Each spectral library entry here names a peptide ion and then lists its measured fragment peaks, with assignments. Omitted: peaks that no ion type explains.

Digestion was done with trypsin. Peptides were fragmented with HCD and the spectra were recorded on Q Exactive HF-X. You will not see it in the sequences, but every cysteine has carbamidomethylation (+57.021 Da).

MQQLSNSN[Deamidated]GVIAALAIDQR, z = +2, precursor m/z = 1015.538
303.1813 : 100 [y2]
388.1698 : 90 [b3]
970.5814 : 67 [y9]
857.4955 : 65 [y8]
602.3344 : 64 [y5]
260.1094 : 60 [b2]
1529.8173 : 50 [y15]
786.4586 : 43 [y7]
418.2100 : 40 [y3]
1126.6721 : 39 [y11]
715.4194 : 38 [y6]
1328.7395 : 31 [y13]
531.2958 : 31 [y4]
1241.7019 : 29 [y12]
501.2555 : 28 [b4]
1442.7831 : 25 [y14]
101.0726 : 20 [immonium Q]
104.0545 : 18 [immonium M]
1642.9087 : 17 [y16]
242.1531 : 16 [internal-QL]
175.1212 : 13 [y1]
257.1280 : 11 [internal-QQ]
473.2612 : 10 [a4]
371.1407 : 10 [b3-NH3]
588.2886 : 9 [b5]
214.1577 : 9 [internal-QL-CO]
1043.4617 : 8 [b10-NH3]
789.3651 : 7 [b7]
1512.7852 : 7 [y15-NH3]
1060.4777 : 7 [b10]
570.2785 : 7 [b5-H2O]
1006.5204 : 7 [precursor-H2O++]
243.0838 : 7 [b2-NH3]
370.2110 : 6 [internal-QQL]
772.3345 : 6 [b7-NH3]
329.1842 : 6 [internal-QLS]
P(correct): 0.99

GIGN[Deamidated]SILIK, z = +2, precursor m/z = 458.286
143.1198 : 100 [a2]
745.4558 : 53 [y7]
171.1151 : 18 [b2]
129.1041 : 9 [y1-H2O]
147.1148 : 7 [y1]
260.2002 : 6 [y2]
373.2854 : 6 [y3]
573.4041 : 4 [y5]
688.4323 : 4 [y6]
373.1760 : 3 [internal-IGN[Deamidated]S]
130.0882 : 3 [y1-NH3]
449.2800 : 3 [precursor-H2O++]
228.1372 : 3 [b3]
200.1423 : 2 [a3]
201.1256 : 2 [internal-SI]
199.1831 : 2 [internal-IL-CO]
173.0582 : 2 [internal-GN[Deamidated]]
227.1785 : 2 [internal-IL]
727.4418 : 2 [y7-H2O]
486.3716 : 2 [y4]
173.1310 : 1 [internal-SI-CO]
242.1899 : 1 [y2-H2O]
183.1158 : 1 [internal-SI-H2O]
203.0692 : 1 [internal-N[Deamidated]S]
260.0912 : 1 [internal-GN[Deamidated]S]
P(correct): 0.99